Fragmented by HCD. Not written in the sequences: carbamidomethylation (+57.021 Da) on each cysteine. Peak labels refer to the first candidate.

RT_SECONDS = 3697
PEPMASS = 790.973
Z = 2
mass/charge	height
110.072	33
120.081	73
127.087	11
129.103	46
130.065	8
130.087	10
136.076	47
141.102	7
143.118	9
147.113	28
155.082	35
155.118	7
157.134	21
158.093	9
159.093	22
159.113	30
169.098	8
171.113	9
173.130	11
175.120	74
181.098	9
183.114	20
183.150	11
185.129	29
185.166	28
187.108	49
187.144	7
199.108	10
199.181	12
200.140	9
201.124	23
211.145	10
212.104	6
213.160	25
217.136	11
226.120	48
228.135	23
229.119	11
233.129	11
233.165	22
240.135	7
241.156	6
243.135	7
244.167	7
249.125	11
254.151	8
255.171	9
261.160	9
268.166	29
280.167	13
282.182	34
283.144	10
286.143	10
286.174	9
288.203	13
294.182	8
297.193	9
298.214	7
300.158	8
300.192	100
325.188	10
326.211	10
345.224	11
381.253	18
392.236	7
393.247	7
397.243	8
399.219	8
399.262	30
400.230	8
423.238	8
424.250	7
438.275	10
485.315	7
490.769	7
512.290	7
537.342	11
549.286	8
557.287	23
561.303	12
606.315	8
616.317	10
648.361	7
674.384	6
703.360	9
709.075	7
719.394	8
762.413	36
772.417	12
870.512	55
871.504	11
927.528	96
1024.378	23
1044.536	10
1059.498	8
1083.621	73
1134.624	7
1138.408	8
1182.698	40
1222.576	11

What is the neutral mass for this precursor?
Applying (m/z − 1.00728) × 2 yields 1579.931 Da.

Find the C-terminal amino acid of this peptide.
The residue is arginine (R).

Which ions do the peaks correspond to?
300.192: b3, 927.528: y9, 175.120: y1, 1083.621: y11, 870.512: y8, 187.108: b2, 1182.698: y12, 282.182: b3-H2O, 159.113: a2, 399.262: b4, 381.253: b4-H2O, 288.203: y2, 561.303: y5, 345.224: y3, 537.342: b6-H2O, 158.093: y1-NH3, 300.158: internal-EGL, 254.151: internal-VGP, 169.098: b2-H2O, 397.243: internal-PVLS, 674.384: y6

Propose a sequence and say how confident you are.
1. SVLVVGVGPVLSEGLR (very strong)

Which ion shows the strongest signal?
At m/z 300.192 the ion is b3, which denotes the first 3 residues (SVL), charge 1+.

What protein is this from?
von Willebrand factor A domain-containing protein 2 (VWA2, Q5GFL6), residues 661 to 676.